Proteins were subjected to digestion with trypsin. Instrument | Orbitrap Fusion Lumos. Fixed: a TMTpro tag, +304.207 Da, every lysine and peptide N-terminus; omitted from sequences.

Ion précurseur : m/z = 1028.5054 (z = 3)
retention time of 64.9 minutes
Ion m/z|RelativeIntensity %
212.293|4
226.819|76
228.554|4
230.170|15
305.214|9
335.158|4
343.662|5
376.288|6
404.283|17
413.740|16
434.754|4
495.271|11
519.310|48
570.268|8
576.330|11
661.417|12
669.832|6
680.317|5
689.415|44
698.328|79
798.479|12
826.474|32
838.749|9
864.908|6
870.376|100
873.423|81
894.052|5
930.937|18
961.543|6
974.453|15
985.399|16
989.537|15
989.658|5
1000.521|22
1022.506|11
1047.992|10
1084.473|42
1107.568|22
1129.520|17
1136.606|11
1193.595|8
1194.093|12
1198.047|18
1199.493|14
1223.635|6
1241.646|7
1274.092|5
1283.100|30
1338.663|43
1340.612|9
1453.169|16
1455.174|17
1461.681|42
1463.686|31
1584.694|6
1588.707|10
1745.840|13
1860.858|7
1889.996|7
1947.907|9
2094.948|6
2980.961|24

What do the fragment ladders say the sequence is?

A neutral mass of 3082.494 Da follows from the precursor at m/z 1028.5054 with charge 3+.

Beginning at water plus a proton (19.018), read the y ions from the C-terminus:
y(n) 570.268: +551.250 = a gap, left open
y(n) 698.328: +128.060 = Q
y(n) 870.376: +172.048 = possibly D + G (order not shown)
y(n) 985.399: +115.023 = D
y(n) 1084.473: +99.074 = V
y(n) 1199.493: +115.020 = D
y(n) 1745.840: +546.347 = possibly K(+304.21) + N (order not shown)
y(n) 1860.858: +115.018 = D
y(n) 1947.907: +87.049 = S
From: last y ion; to: whole peptide (MH+); difference: 1135.59 = a gap, left open

Take a proton (1.007) as the start and read the b series from the N-terminus:
b1 404.283: +403.276 = V with the terminal +304.21
b2 519.310: +115.027 = D
b3 576.330: +57.020 = G
b4 689.415: +113.085 = L/I
b5 826.474: +137.059 = H
b6 989.537: +163.063 = Y
b7 1136.606: +147.069 = F
b8 1223.635: +87.029 = S
b9 1338.663: +115.028 = D

Together the steps give VDGLHYFSD[546.347 Da]DVD[172.048 Da]Q[551.250 Da], with each open stretch written as its mass. Each L may be isoleucine.

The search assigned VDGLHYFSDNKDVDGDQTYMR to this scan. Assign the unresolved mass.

NK[TMTpro] accounts for the 546.347 gap (calc. 546.345).
GD accounts for the 172.048 gap (calc. 172.048).
TYMR accounts for the 551.250 gap (calc. 551.253).
Total: 3082.495 Da calculated, 3082.494 Da from the precursor.

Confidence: very strong
Peak annotations:
- tag ion, 305.214
- a1, 376.288
- b1, 404.283
- b5++, 413.740
- b6++, 495.271
- b2, 519.310
- y4, 570.268
- b3, 576.330
- a4, 661.417
- b9++, 669.832
- y5-H2O, 680.317
- b4, 689.415
- y5, 698.328
- a5, 798.479
- b5, 826.474
- y12-NH3++, 864.908
- y7, 870.376
- y12++, 873.423
- y13++, 930.937
- a6, 961.543
- y14++, 974.453
- y8, 985.399
- b6, 989.537
- b12++, 1000.521
- p-H2O+++, 1022.506
- y15++, 1047.992
- y9, 1084.473
- b14++, 1107.568
- y16++, 1129.520
- b7, 1136.606
- b16++, 1193.595
- b16++ 13C, 1194.093
- y17++, 1198.047
- y10, 1199.493
- b8, 1223.635
- y19-H2O++, 1274.092
- y19++, 1283.100
- b9, 1338.663
- y20++, 1340.612
- y12, 1745.840
- y13, 1860.858
- y14, 1947.907